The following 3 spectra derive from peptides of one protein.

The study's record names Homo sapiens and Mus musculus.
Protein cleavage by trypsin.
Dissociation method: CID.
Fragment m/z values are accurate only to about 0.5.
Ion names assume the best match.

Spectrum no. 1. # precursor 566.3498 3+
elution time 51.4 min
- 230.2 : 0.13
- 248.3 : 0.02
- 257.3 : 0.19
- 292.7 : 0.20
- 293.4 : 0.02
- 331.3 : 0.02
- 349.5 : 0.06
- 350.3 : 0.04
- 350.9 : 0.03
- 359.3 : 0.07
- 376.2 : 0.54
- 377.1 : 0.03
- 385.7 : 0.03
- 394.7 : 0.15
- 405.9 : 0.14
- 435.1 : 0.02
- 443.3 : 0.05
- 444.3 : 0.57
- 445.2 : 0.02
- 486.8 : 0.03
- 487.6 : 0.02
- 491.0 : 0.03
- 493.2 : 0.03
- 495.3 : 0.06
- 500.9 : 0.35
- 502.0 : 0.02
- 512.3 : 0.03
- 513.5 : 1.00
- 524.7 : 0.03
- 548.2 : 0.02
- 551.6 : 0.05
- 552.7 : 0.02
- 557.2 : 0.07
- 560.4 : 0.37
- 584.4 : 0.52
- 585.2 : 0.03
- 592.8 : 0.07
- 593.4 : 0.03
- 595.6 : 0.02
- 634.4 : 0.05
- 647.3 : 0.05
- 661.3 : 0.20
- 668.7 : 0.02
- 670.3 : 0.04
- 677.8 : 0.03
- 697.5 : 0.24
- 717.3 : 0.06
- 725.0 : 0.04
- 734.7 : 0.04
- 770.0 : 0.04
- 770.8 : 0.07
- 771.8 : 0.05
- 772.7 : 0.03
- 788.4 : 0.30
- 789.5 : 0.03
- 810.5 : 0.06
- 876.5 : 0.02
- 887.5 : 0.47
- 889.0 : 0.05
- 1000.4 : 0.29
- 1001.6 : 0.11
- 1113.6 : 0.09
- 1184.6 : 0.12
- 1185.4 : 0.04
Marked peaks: 257.3 is y2 2+ | 292.7 is y3 2+ | 376.2 is y1 | 377.1 is y1 iso1 | 394.7 is b6 2+ | 405.9 is y5 2+ | 444.3 is b7 2+ | 491.0 is y7 2+ | 495.3 is y2-H2O | 500.9 is b8 2+ | 513.5 is y2 | 560.4 is precursor-H2O 3+ | 584.4 is y3 | 592.8 is b10 2+ | 634.4 is y10 2+ | 661.3 is b11 2+ | 697.5 is y4 | 717.3 is b5 | 788.4 is b6 | 789.5 is b6 iso1 | 810.5 is y5 | 887.5 is b7 | 1000.4 is b8 | 1113.6 is b9 | 1184.6 is b10
Candidates, best first: {"[+229.1629]-LSGTEAVLIAHK[+229.1629]": 0.99}

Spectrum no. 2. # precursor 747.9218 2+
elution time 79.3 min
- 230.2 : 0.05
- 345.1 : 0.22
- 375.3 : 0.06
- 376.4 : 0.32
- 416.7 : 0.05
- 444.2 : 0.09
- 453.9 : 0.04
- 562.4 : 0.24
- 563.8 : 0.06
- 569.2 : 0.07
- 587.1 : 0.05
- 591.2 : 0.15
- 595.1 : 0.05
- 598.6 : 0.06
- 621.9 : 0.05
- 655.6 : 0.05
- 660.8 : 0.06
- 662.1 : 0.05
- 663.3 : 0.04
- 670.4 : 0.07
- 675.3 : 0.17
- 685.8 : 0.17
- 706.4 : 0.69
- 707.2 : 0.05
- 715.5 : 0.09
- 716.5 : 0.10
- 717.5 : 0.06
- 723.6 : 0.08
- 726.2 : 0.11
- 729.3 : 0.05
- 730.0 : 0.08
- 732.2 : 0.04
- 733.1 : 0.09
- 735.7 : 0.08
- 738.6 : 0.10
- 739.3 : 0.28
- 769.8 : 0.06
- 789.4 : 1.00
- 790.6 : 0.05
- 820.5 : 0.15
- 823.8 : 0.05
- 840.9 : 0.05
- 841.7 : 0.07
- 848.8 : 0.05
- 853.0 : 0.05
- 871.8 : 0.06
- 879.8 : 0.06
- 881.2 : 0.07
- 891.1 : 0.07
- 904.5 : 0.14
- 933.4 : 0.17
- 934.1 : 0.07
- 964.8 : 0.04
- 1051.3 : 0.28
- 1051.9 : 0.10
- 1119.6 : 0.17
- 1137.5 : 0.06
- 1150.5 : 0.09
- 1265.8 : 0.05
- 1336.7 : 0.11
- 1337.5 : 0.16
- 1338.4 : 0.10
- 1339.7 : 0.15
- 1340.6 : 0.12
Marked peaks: 345.1 is b1 | 376.4 is y1 | 444.2 is b2 | 562.4 is y2 | 591.2 is b3 | 675.3 is y3 | 706.4 is b4 | 707.2 is b4 iso1 | 789.4 is y4 | 790.6 is y4 iso1 | 820.5 is b5 | 904.5 is y5 | 933.4 is b6 | 1119.6 is b7 | 1150.5 is y7
Candidates, best first: {"[+229.1629]-DVFDNLWK[+229.1629]": 0.99}

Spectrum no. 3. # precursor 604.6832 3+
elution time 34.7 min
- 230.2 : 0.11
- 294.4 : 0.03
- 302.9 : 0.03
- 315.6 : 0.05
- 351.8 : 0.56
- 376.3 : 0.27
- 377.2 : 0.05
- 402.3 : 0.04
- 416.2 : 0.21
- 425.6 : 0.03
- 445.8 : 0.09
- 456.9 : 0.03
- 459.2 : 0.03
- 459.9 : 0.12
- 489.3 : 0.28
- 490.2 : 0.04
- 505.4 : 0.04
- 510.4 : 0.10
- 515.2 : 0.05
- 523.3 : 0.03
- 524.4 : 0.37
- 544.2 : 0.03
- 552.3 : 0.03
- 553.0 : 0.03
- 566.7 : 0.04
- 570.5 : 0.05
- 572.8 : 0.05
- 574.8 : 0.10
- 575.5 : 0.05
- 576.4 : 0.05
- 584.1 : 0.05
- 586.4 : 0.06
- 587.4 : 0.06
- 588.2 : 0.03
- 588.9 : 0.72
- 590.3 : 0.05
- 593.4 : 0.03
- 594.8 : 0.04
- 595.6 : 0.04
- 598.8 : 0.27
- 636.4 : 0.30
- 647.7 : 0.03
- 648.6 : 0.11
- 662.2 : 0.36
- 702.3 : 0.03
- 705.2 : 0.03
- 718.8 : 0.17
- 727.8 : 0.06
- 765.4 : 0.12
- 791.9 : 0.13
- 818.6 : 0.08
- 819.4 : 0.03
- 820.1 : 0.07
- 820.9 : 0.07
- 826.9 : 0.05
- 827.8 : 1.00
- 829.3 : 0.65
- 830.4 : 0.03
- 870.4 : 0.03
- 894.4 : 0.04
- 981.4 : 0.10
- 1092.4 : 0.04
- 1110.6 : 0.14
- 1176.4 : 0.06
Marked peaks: 351.8 is b2 2+ | 376.3 is y1 | 377.2 is y1 iso1 | 416.2 is b3 2+ | 459.9 is b4 2+ | 489.3 is y2 | 490.2 is y2 iso1 | 524.4 is b5 2+ | 588.9 is b6 2+ | 598.8 is precursor-H2O 3+ | 636.4 is y3 | 662.2 is b7 2+ | 718.8 is b8 2+ | 765.4 is y4 | 894.4 is y5 | 981.4 is y6 | 1110.6 is y7
Candidates, best first: {"[+229.1629]-K[+229.1629]DESEEFLK[+229.1629]": 0.99}

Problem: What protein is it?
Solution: Kinetochore-associated protein 1 (Kntc1, Q8C3Y4, Mus musculus).